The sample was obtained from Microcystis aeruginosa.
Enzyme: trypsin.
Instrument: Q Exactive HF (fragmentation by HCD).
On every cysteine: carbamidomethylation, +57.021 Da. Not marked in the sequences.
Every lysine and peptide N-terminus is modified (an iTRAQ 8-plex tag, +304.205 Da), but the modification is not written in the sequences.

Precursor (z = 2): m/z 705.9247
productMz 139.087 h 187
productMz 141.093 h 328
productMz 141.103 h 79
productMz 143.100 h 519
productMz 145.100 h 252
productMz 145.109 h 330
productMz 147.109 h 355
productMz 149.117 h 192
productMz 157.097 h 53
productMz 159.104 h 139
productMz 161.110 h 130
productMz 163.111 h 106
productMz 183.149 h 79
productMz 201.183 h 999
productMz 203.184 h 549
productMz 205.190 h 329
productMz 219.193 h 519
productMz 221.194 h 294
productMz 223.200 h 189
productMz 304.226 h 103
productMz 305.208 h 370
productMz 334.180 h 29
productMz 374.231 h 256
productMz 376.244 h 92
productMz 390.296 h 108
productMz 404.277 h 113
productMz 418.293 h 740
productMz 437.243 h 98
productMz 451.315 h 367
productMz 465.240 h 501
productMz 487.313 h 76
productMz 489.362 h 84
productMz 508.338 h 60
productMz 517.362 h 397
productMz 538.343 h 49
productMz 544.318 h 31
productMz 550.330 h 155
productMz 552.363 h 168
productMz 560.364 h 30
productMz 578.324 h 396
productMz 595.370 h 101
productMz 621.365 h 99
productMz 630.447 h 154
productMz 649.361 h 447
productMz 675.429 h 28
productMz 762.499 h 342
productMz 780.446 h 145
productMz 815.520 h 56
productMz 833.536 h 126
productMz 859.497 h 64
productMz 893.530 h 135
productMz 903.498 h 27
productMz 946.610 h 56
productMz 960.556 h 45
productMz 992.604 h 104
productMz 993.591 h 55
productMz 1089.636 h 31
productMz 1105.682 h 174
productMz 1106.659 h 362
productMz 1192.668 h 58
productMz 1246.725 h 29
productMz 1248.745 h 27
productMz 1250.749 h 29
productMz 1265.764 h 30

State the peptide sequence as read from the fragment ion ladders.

Charge 2+ and m/z 705.9247 put the neutral mass of the precursor at 1409.835 Da.

Reading the y ions from the C-terminus, with water plus a proton (19.018) as the start:
y1 451.315: +432.297 = K(+304.21)
y2 552.363: +101.048 = T
y4 762.499: +210.136 = a gap consistent with L/I + P
y5 833.536: +71.037 = A
y6 946.610: +113.074 = L/I
Remainder from the last y ion to MH+: 464.23 = C(+57.02) with the terminal +304.21

Starting from a proton (1.007), the b series reads from the N-terminus:
b1 465.240: +464.233 = C(+57.02) with the terminal +304.21
b2 578.324: +113.084 = L/I
b3 649.361: +71.037 = A
b5 859.497: +210.136 = a gap consistent with L/I + P
How far from the last b ion to MH+ minus water? 533.33 = a gap consistent with K(+304.21) + T

Reading, N- to C-terminus: CLA[210.136 Da]TK (unresolved stretches are given as masses). Each L may be isoleucine.

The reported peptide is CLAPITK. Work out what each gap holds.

Gap 210.136 -> PI (210.137)
Its calculated mass is 1409.853 Da, and the precursor gives 1409.835.

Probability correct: 0.98
Ions assigned: y1 451.315 | y2 552.363 | y4 762.499 | y5 833.536 | y6 946.610 | b1 465.240 | b2 578.324 | b3 649.361 | b5 859.497 | y5-H2O 815.520 | a1 437.243 | a2 550.330 | a3 621.365 | tag ion 305.208